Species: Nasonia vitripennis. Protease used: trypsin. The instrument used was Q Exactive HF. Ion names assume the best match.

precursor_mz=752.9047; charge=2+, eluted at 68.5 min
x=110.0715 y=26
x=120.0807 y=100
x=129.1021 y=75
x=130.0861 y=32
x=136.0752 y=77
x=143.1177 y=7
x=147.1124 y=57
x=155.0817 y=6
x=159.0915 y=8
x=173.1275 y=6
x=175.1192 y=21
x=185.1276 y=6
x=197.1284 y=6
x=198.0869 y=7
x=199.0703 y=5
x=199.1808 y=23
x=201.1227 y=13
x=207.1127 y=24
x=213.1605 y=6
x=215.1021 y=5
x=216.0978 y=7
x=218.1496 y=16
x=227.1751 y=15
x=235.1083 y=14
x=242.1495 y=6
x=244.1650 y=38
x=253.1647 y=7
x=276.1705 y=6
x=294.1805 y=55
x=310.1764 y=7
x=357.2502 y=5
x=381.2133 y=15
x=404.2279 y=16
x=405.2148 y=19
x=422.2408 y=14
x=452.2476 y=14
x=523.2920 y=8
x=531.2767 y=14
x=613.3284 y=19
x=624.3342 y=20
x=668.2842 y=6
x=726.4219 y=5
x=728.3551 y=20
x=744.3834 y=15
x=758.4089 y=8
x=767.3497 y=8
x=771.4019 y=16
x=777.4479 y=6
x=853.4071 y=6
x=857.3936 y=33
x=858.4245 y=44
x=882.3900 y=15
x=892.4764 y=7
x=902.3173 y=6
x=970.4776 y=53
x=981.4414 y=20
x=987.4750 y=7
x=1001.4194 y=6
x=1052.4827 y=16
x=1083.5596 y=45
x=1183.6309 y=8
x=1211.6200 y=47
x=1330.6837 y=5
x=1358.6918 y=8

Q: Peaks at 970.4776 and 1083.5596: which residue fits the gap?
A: The distance between the peaks is 113.0820, which fits the residue mass of leucine or isoleucine (L/I), 113.0841.

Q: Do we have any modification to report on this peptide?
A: None.

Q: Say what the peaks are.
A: Imm-F (120.0807), y(1)-H2O (129.1021), y(1) (147.1124), y(2) (294.1805), b(8) (970.4776), b(10) (1211.6200), b(9) (1083.5596), b(7) (857.3936), y(1)-NH3 (130.0861), internal LL-CO (199.1808), b(6) (728.3551), b(5) (613.3284), y(3)-NH3 (405.2148), y(3)-H2O (404.2279), precursor-NH3++ (744.3834), internal LL (227.1751), y(3) (422.2408), b(11) (1358.6918), a(10) (1183.6309), y(7) (892.4764), b(2)-NH3 (253.1647), y(2)-H2O (276.1705), y(6) (777.4479), internal LQ (242.1495)

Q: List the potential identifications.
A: IRDLDDELLQFK (high, 99%)
Apparently also in the isolation window: FGYYHVDVANTESFTAAYAK, charge 3, m/z 752.02; its peaks: y(2) (218.1496), y(3) (381.2133), y(4) (452.2476), y(6) (624.3342), b(5) (668.2842), b(6) (767.3497), y(7) (771.4019), b(8) (981.4414), y(9) (987.4750), b(9) (1052.4827)